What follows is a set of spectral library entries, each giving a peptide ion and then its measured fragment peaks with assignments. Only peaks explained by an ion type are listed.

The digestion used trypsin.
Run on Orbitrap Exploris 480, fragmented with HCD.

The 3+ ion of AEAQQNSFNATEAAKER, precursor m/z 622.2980
101.0711 (0.270) [imm(Q)]
102.0551 (0.466) [imm(E)]
120.0810 (0.169) [imm(F)]
173.0923 (0.779) [a2]
175.1193 (0.154) [y1]
183.0767 (0.176) [b2-H2O]
200.1032 (0.348) [int. AQ]
201.0871 (1.000) [b2]
272.1244 (0.201) [b3]
495.2551 (0.176) [y9^2]
503.2950 (0.124) [y4]
568.7890 (0.222) [y10^2]
574.3329 (0.213) [y5]
612.3059 (0.335) [y11^2]
660.8170 (0.113) [y12-NH3^2]
669.3271 (0.649) [y12^2]
703.3750 (0.250) [y6]
724.3513 (0.304) [y13-H2O^2]
724.8447 (0.709) [y13-NH3^2]
733.3564 (0.678) [y13^2]
788.3817 (0.166) [y14-H2O^2]
788.8743 (0.443) [y14-NH3^2]
797.3854 (0.201) [y14^2]
804.4232 (0.370) [y7]
824.3916 (0.156) [y15-NH3^2]
832.9041 (0.551) [y15^2]
875.4570 (0.253) [y8]
989.5030 (0.283) [y9]
1136.5717 (0.121) [y10]
1223.6022 (0.110) [y11]
Estimated confidence: very high

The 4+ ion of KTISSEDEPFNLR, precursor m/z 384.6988
102.0551 (0.605) [imm(E)]
112.0867 (0.120) [imm(R-NH3)]
120.0810 (1.000) [imm(F)]
158.0926 (0.211) [y1-NH3]
175.1193 (0.565) [y1]
200.1394 (0.535) [int. NL-CO]
217.0821 (0.196) [int. SE]
228.1347 (0.370) [int. NL]
245.0753 (0.132) [int. ED]
271.1770 (0.169) [y2-NH3]
288.2036 (0.160) [y2]
323.6874 (0.242) [y5^2]
343.2358 (0.201) [b3]
402.2468 (0.666) [y3]
412.2519 (0.129) [b4-H2O]
532.2848 (0.114) [y4-NH3]
549.3181 (0.231) [y4]
646.3658 (0.372) [y5]
761.3649 (0.114) [b7]
890.4134 (0.174) [b8]
Estimated confidence: very high

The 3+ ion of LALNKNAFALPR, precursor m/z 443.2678
120.0810 (1.000) [imm(F)]
157.1338 (0.783) [a2]
175.1198 (0.169) [y1]
185.1289 (0.374) [b2]
255.1458 (0.090) [y2-NH3]
272.1719 (0.250) [y2]
385.2586 (0.124) [y3]
456.2941 (0.430) [y4]
458.7719 (0.105) [y8^2]
515.7941 (0.148) [y9^2]
572.3373 (0.215) [y10^2]
599.3461 (0.101) [y11-NH3^2]
603.3633 (0.230) [y5]
607.8560 (0.279) [y11^2]
674.3986 (0.215) [y6]
788.4433 (0.350) [y7]
Estimated confidence: very high

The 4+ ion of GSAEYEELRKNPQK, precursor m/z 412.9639
102.0551 (0.392) [imm(E)]
117.0661 (0.455) [a2]
129.1025 (0.138) [y1-H2O]
130.0868 (0.064) [y1-NH3]
131.0818 (0.224) [int. SA-CO]
136.0760 (0.423) [imm(Y)]
145.0610 (0.382) [b2]
147.1132 (0.096) [y1]
159.0768 (0.121) [int. SA]
173.0923 (0.542) [int. AE-CO]
186.6150 (0.061) [y3^2]
198.0875 (0.138) [b3-H2O]
201.0871 (0.301) [int. AE]
226.1190 (0.056) [int. PQ]
265.1184 (0.154) [int. EY-CO]
293.1127 (0.071) [int. EY]
295.1867 (0.061) [y7^3]
372.2241 (0.118) [y3]
408.4595 (0.161) [parent-H2O^4]
408.7104 (0.154) [parent-NH3^4]
435.5700 (0.243) [y10^3]
442.2796 (0.206) [y7^2]
497.7920 (0.076) [y8-H2O^2]
506.7990 (0.356) [y8^2]
562.3130 (0.147) [y9-H2O^2]
571.3210 (0.492) [y9^2]
643.8418 (0.068) [y10-H2O^2]
644.3378 (0.125) [y10-NH3^2]
652.8524 (1.000) [y10^2]
708.3669 (0.149) [y11-H2O^2]
717.3736 (0.270) [y11^2]
Estimated confidence: very high